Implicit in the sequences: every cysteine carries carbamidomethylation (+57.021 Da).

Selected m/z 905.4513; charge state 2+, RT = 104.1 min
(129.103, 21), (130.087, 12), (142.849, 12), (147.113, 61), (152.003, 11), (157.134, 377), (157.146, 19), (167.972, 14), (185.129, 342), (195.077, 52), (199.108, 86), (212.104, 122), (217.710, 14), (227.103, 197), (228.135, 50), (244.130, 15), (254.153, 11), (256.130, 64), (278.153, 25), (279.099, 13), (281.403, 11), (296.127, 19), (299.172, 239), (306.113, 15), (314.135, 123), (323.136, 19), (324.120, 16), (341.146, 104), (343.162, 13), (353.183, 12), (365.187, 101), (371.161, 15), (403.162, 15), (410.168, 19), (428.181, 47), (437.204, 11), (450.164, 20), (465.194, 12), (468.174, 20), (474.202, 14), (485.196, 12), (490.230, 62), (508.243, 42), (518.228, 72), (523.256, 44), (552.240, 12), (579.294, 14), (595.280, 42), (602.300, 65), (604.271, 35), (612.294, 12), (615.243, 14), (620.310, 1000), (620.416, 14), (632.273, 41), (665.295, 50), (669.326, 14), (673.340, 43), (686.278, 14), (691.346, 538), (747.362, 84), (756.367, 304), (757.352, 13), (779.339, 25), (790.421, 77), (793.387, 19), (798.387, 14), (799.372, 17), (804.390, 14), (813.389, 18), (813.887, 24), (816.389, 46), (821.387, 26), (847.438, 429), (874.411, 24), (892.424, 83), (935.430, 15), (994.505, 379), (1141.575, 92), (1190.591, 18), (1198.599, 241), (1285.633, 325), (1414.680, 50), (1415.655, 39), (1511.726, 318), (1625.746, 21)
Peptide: AINPESGFFGVAPGTSMK, probability 0.99
Chemical formula: C81H124N20O25S
Calculated mass: 1808.8767 Da
Error: +6.3 ppm
Explained intensity: 89%
From protein: phosphoenolpyruvate carboxykinase (GTP) (NEMVEDRAFT_v1g103590, A7S418)
Taxon: Nematostella vectensis
Measured neutral mass: 1808.888 Da
Stretches of unproven order: A1-I2, G14-T15
Fragment matches:
* 129.103 = y1-H2O
* 130.087 = y1-NH3
* 147.113 = y1
* 157.134 = a2
* 185.129 = b2
* 199.108 = int. PE-CO
* 212.104 = int. NP
* 227.103 = int. PE
* 228.135 = int. IN
* 256.130 = int. PGT
* 278.153 = y2
* 296.127 = int. PES-H2O
* 299.172 = b3
* 314.135 = int. PES
* 323.136 = int. NPE-H2O
* 341.146 = int. NPE
* 343.162 = int. PGTS
* 365.187 = y3
* 371.161 = int. PESG
* 428.181 = int. NPES
* 474.202 = int. PGTSM
* 508.243 = b5-NH3
* 518.228 = int. PESGF
* 523.256 = y5
* 595.280 = b6-NH3
* 602.300 = y6-H2O
* 620.310 = y6
* 665.295 = int. PESGFF
* 669.326 = b7
* 673.340 = y7-H2O
* 691.346 = y7
* 747.362 = y15-H2O 2+
* 756.367 = y15 2+
* 790.421 = y8
* 798.387 = b8-H2O
* 799.372 = b8-NH3
* 804.390 = y16-H2O 2+
* 813.389 = y16 2+
* 813.887 = y16 2+ isotope
* 816.389 = b8
* 847.438 = y9
* 994.505 = y10
* 1141.575 = y11
* 1190.591 = b12
* 1198.599 = y12
* 1285.633 = y13
* 1414.680 = y14
* 1511.726 = y15

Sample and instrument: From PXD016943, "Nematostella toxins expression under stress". Sample from Nematostella vectensis. The sample: material: whole polyps (3 females pooled); strain: North Carolina population; treatment: control (20 °C, normal conditions). For digestion, trypsin was used. Spectra were acquired by HCD fragmentation; the instrument was Q Exactive.